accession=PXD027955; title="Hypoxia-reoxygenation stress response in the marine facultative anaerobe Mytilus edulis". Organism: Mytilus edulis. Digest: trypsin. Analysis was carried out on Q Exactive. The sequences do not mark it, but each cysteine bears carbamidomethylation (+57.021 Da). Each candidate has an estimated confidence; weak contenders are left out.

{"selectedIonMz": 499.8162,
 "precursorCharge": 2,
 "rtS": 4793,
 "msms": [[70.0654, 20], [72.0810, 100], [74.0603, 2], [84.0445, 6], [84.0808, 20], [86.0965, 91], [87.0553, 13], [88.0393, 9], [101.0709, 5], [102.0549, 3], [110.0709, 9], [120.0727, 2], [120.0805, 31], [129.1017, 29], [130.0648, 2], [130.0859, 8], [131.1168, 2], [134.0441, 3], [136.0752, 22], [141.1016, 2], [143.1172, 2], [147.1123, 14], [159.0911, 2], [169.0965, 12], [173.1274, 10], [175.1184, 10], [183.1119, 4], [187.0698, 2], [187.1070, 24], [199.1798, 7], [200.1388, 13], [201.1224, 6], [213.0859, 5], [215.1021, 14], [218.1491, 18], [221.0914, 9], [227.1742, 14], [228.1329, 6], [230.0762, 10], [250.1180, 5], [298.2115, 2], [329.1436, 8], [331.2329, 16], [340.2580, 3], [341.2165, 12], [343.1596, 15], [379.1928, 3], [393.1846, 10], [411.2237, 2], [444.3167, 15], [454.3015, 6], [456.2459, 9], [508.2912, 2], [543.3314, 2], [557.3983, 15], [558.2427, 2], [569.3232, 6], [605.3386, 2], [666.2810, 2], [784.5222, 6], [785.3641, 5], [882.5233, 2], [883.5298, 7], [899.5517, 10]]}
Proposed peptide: VTGSPLILAK
Match confidence: 0.99
Modified residues: none
Calculated mass: 997.6172 Da
Error: +0.7 ppm
Intensity explained: 60%
Bonds covered: 7 of 9
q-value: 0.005
From protein: Fibronectin type-III domain-containing protein (MEDL_26434, A0A8S3RUV9)
Residues: 1338-1347
Species: Mytilus edulis
Neutral mass: 997.618 Da
Fragment annotation: 72.0810 = V immonium, 86.0965 = L/I immonium, 129.1017 = y(1)-H2O, 70.0654 = P immonium, 84.0808 = K-NH3 immonium, 218.1491 = y(2), 331.2329 = y(3), 557.3983 = y(5), 343.1596 = internal TGSP, 444.3167 = y(4), 147.1123 = y(1), 227.1742 = internal LI, 200.1388 = y(2)-H2O, 173.1274 = a(2), 899.5517 = y(9), 130.0859 = y(1)-NH3, 199.1798 = internal LI-CO, 201.1224 = b(2), 183.1119 = b(2)-H2O, 340.2580 = internal LIL, 882.5233 = y(9)-NH3, 74.0603 = T immonium, 298.2115 = internal ILA